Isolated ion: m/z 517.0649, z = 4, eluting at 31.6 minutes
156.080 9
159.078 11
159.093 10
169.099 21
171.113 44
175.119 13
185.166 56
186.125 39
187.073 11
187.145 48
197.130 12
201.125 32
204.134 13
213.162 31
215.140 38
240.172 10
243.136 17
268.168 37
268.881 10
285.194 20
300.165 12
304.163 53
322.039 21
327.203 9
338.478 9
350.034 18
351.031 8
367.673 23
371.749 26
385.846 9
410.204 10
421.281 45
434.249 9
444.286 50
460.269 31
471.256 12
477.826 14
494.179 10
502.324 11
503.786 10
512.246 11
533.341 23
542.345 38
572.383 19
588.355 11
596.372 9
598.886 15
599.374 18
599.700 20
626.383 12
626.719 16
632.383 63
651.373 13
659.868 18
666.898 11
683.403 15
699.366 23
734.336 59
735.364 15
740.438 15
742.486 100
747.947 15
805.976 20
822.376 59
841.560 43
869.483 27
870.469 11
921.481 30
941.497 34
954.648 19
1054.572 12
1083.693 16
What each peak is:
y4	444.286
y5 +K	572.383
y7 +GL	742.486
y7 2+	371.749
y8 +V	841.560
y8 2+	421.281
y9 +I	954.648
y9 2+	477.826
y10 +E	1083.693
y10 2+	542.345
y11 2+ +I	598.886
y15 2+	805.976
y17 3+ +VK(cam)	632.383
b2 +GI	171.113
b7	740.438
b8 +E	869.483
y10-H2O 2+	533.341
internal KPT	327.203
Possible sequences:
  GIVK(cam)VGEEIEIVGLKPTVK [tentative]
  GIVKVGE(cam)EIEIVGLKPTVK [speculative]

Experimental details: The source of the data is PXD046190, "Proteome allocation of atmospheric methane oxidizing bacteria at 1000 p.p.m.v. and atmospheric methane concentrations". Organisms in this study: Methylocystis rosea SV97 and Methylocapsa palsarum. enzyme=trypsin. Instrument: Orbitrap Exploris 480; fragmentation: HCD.